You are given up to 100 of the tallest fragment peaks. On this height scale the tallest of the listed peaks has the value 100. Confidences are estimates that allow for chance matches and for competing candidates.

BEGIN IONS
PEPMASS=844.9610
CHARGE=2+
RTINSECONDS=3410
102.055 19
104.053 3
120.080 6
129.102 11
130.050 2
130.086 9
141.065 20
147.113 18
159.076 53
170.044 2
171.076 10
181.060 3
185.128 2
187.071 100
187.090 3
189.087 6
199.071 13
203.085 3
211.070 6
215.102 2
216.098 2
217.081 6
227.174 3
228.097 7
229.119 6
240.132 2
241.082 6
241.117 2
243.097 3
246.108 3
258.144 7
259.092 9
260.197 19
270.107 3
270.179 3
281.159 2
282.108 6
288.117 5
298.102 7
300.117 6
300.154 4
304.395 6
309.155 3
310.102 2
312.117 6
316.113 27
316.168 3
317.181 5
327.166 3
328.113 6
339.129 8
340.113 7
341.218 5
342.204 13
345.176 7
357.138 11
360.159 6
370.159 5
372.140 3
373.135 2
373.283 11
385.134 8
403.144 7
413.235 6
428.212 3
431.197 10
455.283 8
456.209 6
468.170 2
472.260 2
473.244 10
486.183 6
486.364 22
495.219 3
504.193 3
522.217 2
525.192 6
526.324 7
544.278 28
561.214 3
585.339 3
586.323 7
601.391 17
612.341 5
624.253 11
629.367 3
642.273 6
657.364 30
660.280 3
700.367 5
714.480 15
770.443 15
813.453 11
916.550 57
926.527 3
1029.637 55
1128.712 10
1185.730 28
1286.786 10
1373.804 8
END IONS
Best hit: GQ(deam)ESTGVIAMIDLLIK (prob. 0.98)
PTMs: deamidation on Q2; Calculated monoisotopic mass: 1687.9066 Da; Mass error: +0.5 ppm; Backbone bonds with an ion: 13 of 15; Observed mass: 1687.907 Da; Order not fixed by the main ion series: G1-Q2, A9-M10
Fragment ions: 147.11 = y1, 260.20 = y2, 373.28 = y3, 486.36 = y4, 601.39 = y5, 714.48 = y6, 916.55 = y8, 1029.64 = y9, 1128.71 = y10, 1185.73 = y11, 1286.79 = y12, 1373.80 = y13, 187.07 = b2, 316.11 = b3, 403.14 = b4, 504.19 = b5, 561.21 = b6, 660.28 = b7, 129.10 = y1-H2O, 130.09 = y1-NH3, 170.04 = b2-NH3, 298.10 = b3-H2O, 385.13 = b4-H2O, 486.18 = b5-H2O, 642.27 = b7-H2O, 159.08 = a2, 288.12 = a3, 171.08 = int. ST-H2O, 185.13 = int. IA, 189.09 = int. ST, 199.07 = int. ES-H2O, 203.09 = int. AM, 217.08 = int. ES, 227.17 = int. LL, 228.10 = int. STG-H2O, 229.12 = int. ID, 240.13 = int. TGV-H2O, 241.08 = int. Q(deam)E-H2O, 246.11 = int. STG, 258.14 = int. TGV, 259.09 = int. Q(deam)E, 270.18 = int. GVI, 316.17 = int. IAM, 341.22 = int. GVIA, 342.20 = int. IDL, 345.18 = int. STGV, 360.16 = int. MID, 431.20 = int. AMID, 455.28 = int. IDLL, 473.24 = int. MIDL, 102.06 = imm. E, 104.05 = imm. M

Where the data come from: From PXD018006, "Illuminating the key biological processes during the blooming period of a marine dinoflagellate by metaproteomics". Species of origin: Prorocentrum donghaiense. Recorded for this sample: material: cells (field phytoplankton); setting: coastal sea, dinoflagellate bloom area; extract: tryptic peptides, high-pH reversed-phase fraction. The digestion used trypsin. MS/MS on Q Exactive HF, fragmentation by HCD.